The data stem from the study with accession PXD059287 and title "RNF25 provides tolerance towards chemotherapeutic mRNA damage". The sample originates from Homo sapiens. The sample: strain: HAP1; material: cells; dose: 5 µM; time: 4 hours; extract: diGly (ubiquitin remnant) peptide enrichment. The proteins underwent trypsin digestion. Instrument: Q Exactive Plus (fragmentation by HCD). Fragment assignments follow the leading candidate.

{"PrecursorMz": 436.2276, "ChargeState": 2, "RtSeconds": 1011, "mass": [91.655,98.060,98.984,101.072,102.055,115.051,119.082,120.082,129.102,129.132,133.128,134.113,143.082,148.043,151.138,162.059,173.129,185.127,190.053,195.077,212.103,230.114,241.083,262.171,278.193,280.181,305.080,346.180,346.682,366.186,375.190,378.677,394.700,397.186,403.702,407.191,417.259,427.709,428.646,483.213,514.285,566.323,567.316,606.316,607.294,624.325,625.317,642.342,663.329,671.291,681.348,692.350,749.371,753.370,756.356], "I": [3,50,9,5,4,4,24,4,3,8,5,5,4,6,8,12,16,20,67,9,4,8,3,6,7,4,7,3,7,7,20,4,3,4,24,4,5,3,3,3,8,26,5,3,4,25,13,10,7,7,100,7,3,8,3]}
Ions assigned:
y1 +K[+4.0251]: 151.138
y2 +E: 280.181
y4 +SF: 514.285
y5 +Q: 642.342
b2 +TQ: 230.114
y1-H2O: 133.128
y1-NH3: 134.113
y2-H2O: 262.171
y5-H2O: 624.325
y5-NH3: 625.317
y6-NH3: 753.370
b2-H2O: 212.103
p-NH3(2+): 427.709
imm(Q): 101.072
imm(E): 102.055
imm(F): 120.082
Candidates:
#1 TQQSFEK[+4.0251]: 98%
Elemental formula: C37H54[2H]4N10O14; Calculated monoisotopic mass: 870.4385 Da; Mass error: +2.5 ppm; Intensity explained: 19%; Backbone bonds with an ion: 4 of 6; Protein: Ubiquitin-associated protein 2-like (UBAP2L, Q14157); Residues: 989-995; Species: Homo sapiens; Measured neutral mass: 870.441 Da